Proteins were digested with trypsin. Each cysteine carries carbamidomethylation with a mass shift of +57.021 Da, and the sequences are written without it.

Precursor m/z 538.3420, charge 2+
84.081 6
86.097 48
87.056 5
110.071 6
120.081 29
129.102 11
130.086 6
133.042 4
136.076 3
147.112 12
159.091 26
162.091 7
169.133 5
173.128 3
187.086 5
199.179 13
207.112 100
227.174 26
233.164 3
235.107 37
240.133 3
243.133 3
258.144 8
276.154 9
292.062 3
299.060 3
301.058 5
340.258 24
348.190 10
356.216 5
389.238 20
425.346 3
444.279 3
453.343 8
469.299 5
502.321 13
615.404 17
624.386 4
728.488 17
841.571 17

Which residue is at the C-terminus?
That is lysine (K).

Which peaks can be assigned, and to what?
{"y1": 147.112, "y2": 276.154, "y3": 389.238, "y4": 502.321, "y5": 615.404, "y6": 728.488, "y7": 841.571, "b2": 235.107, "b3": 348.190, "y1-H2O": 129.102, "y1-NH3": 130.086, "y2-H2O": 258.144, "a2": 207.112, "int LL-CO": 199.179, "int LL": 227.174, "int LE": 243.133, "int LLL": 340.258, "int ILE": 356.216, "int LLLI": 453.343, "int LILE": 469.299, "imm. K-NH3": 84.081, "imm. L/I": 86.097, "imm. F": 120.081}

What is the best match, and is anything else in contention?
SFLLLILEK
P(correct): 99%

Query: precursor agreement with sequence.
From the calculated m/z, 538.3417, an error of +0.5 ppm follows.